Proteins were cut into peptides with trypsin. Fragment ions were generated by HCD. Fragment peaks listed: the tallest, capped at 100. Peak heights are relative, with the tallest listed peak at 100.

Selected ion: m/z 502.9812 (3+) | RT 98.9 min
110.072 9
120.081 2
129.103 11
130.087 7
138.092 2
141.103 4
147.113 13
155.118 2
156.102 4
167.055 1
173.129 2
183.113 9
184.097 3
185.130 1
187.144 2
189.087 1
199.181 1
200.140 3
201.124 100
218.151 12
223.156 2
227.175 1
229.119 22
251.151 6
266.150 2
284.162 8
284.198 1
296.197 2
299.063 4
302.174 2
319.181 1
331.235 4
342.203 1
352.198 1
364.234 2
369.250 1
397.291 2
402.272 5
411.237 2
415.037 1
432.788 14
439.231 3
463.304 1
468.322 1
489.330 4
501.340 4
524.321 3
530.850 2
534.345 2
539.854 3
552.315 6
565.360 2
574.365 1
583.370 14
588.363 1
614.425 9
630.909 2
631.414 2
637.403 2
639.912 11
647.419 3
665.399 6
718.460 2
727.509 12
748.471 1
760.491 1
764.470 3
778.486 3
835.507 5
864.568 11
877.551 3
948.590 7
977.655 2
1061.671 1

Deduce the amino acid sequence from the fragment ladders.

The precursor ion (m/z 502.9812, charge 3+) has a neutral mass of 1505.922 Da.

y series, C-terminal residue first, counted from water plus a proton (19.018):
y1 147.113: +128.095 = K
y2 218.151: +71.038 = A
y3 331.235: +113.084 = L/I
y4 402.272: +71.037 = A
y5 501.340: +99.068 = V
y6 614.425: +113.085 = L/I
y7 727.509: +113.084 = L/I
y8 864.568: +137.059 = H
y9 977.655: +113.087 = L/I
MH+ exceeds the last y ion by 529.27, corresponding to residues not identified by this step

Here is the b series, read from the N-terminus and starting from a proton (1.007):
b2 229.119: +228.112 = a gap that may be D + L/I, or E + V, or M + P (this step gives no order)
b3 342.203: +113.084 = L/I

From b 342.203, y 977.655 and the neutral mass: 188.08 = a gap that may be G + M, or S + T (this step gives no order)

Combined: [228.112 Da]L[188.08 Da]LHLLVALAK. These steps give only the mass of each gap. L stands for leucine or isoleucine, which have the same mass.

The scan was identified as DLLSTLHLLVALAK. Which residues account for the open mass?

DL weighs 228.111, for the gap of 228.112.
ST weighs 188.080, for the gap of 188.08.
Total: 1505.918 Da calculated, 1505.922 Da from the precursor.

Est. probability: 99%
Assignments:
H immonium: 110.07
y1-H2O: 129.10
y1-NH3: 130.09
y1: 147.11
internal AL: 185.13
internal ST: 189.09
internal LL-CO: 199.18
y2-H2O: 200.14
a2: 201.12
y2: 218.15
internal LH-CO: 223.16
internal LL: 227.18
b2: 229.12
internal LH: 251.15
internal LST-H2O: 284.16
internal LVA: 284.20
internal LST: 302.17
y3: 331.24
b3: 342.20
internal TLH: 352.20
internal LHL: 364.23
y4: 402.27
y8++: 432.79
internal STLH: 439.23
internal HLLV: 463.30
y9++: 489.33
y5: 501.34
y10-H2O++: 530.85
y10++: 539.85
y11-H2O++: 574.37
y11++: 583.37
y6: 614.43
y12-H2O++: 630.91
y12-H2O++ 13C: 631.41
y12++: 639.91
y7: 727.51
y8: 864.57
y9: 977.66
y10-NH3: 1061.67